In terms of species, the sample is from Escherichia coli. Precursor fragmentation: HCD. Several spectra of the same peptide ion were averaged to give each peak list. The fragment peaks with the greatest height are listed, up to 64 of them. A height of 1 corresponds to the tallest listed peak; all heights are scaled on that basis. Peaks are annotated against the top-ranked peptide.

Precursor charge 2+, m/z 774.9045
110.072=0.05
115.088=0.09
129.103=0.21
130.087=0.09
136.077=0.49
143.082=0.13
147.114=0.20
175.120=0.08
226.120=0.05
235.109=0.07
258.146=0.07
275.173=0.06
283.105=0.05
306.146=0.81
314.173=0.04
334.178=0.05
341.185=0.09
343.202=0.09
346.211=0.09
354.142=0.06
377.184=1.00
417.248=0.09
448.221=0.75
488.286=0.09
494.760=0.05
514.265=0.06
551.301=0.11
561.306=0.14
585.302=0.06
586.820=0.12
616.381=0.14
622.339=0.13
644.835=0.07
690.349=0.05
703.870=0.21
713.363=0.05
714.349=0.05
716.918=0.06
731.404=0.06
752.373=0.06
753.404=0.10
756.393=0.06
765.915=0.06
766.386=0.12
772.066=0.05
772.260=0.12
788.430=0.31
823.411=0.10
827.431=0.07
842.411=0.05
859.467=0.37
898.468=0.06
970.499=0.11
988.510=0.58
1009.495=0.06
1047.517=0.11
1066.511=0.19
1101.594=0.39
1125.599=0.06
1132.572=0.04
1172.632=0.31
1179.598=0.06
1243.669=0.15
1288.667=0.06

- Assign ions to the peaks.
  115.088: a1+, 129.103: y1-H2O+, 130.087: y1-NH3+, 136.077: immonium Y, 143.082: b1+, 147.114: y1+, 235.109: YA internal, 258.146: y2-NH3+, 275.173: y2+, 306.146: b2+, 314.173: AIE internal, 346.211: y3+, 377.184: b3+, 417.248: y4+, 448.221: b4+, 488.286: y5+, 494.760: y10++, 551.301: y11++, 561.306: b5+, 586.820: y12++, 616.381: y6+, 622.339: y13++, 690.349: b6+, 703.870: y14++, 731.404: y7+, 788.430: y8+, 859.467: y9+, 970.499: y10-H2O+, 988.510: y10+, 1101.594: y11+, 1132.572: b11+, 1172.632: y12+, 1243.669: y13+

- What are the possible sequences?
  [+43.0058]-VYAAIEAGDKAAAQK
Assignment confidence: 99%

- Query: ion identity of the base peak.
  The ion b3+ gives the peak at m/z 377.184; it corresponds to the first 3 residues (VYA), charge 1+.